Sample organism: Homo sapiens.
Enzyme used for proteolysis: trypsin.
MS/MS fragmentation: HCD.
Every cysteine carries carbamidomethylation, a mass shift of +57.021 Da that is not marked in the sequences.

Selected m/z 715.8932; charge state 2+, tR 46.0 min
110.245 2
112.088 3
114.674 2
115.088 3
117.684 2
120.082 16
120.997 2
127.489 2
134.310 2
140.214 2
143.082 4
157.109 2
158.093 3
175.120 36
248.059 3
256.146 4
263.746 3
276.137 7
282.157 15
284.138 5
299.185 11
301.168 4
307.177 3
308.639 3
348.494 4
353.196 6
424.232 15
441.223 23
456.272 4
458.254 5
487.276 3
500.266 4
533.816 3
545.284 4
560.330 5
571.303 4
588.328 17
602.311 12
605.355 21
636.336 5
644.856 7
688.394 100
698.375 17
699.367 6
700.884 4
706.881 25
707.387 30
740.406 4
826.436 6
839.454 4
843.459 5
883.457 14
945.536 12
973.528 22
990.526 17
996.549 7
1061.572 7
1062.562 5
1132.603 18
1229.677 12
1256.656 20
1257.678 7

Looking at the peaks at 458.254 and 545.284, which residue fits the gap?
Gap of 87.030 observed, consistent with residue mass 87.032 for serine (S).

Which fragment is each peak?
  175.12 y1 +R
  458.25 y3 +PW
  545.28 y4 +S
  602.31 y5 +G
  843.46 y7 +QL
  990.53 y8 +F
  1061.57 y9 +A
  1132.60 y10 +A
  644.86 y11++ +R
  143.08 b2 +AA
  299.19 b3 +R
  588.33 b6 +AAF
  973.53 b10
  487.28 b10++
  1256.66 b12 +PW
  157.11 y1-H2O
  158.09 y1-NH3
  441.22 y3-NH3
  826.44 y7-NH3
  636.34 y11-NH3++
  282.16 b3-NH3
  353.20 b4-NH3
  424.23 b5-NH3
  571.30 b6-NH3
  698.38 b7-H2O
  699.37 b7-NH3
  115.09 a2
  945.54 a10
  706.88 parent-H2O++
  707.39 parent-NH3++
  276.14 internal-FQ
  112.09 imm R-NH3
  120.08 imm F

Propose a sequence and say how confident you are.
AARAAFQLGSPWR (confident)

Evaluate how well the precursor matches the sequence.
The calculated value is m/z 715.8862, and the resulting error is +9.8 ppm.

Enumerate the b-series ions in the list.
b2, b3, b6, b10 and b12.

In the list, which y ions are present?
y1, y3, y4, y5, y7, y8, y9, y10 and y11.

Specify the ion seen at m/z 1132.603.
mz=1132.603; ion=y10; description=the last 10 residues (AAFQLGSPWR), charge 1+